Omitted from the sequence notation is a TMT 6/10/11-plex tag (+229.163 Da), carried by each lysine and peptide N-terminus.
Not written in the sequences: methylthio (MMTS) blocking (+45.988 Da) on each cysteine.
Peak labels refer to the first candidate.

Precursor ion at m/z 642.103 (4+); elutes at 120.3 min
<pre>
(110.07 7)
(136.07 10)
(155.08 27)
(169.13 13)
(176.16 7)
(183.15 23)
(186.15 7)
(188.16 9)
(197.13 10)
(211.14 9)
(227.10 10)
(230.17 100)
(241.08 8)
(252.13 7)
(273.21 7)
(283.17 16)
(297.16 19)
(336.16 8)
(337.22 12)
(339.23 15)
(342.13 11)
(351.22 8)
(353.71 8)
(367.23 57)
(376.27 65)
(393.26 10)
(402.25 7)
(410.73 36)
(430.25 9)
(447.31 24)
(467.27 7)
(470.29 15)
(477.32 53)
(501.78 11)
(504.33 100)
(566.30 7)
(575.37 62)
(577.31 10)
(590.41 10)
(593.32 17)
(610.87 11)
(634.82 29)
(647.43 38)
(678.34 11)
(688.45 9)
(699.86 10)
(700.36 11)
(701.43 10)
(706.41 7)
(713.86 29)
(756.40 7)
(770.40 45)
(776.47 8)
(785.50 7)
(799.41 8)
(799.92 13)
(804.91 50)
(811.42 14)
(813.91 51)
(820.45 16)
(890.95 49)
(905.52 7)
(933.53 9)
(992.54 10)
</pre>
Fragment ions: {"376.27": "y1", "447.31": "y2", "504.33": "y3", "575.37": "y4", "688.45": "y5", "785.50": "y6", "393.26": "y6++", "470.29": "y8++", "430.25": "b2", "577.31": "b8++", "634.82": "b9++", "678.34": "b10++", "713.86": "b11++", "770.40": "b12++", "813.91": "b13++", "890.95": "b15++", "811.42": "b5-NH3", "804.91": "b13-H2O++", "273.21": "a1", "402.25": "a2", "155.08": "internal-PG", "169.13": "internal-PV-CO", "183.15": "internal-PL-CO", "197.13": "internal-PV", "211.14": "internal-PL", "252.13": "internal-PGP", "230.17": "intact tag"}
Peptide: AENQRPVEDSALSPGPLAGAK 99%
Molecular formula: C105[13C]8H187N29[15N]2O36
Intensity explained: 61%
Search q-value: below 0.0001
Measured neutral mass: 2564.383 Da
Stretches of unproven order: A1-E2, N3-E8, P14-G15
Looks chimeric with: HPELNISEEGITK (3+), giving y2 477.32, y3 590.41, b3 593.32, y4 647.43, b4 706.41, y5 776.47, b5 820.45, b6 933.53, y7 992.54

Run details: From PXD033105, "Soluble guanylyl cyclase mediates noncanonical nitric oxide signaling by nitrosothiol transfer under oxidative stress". The study covers Mus musculus and Rattus norvegicus. The protein sample was treated with trypsin for digestion. MS instrument: Q Exactive HF.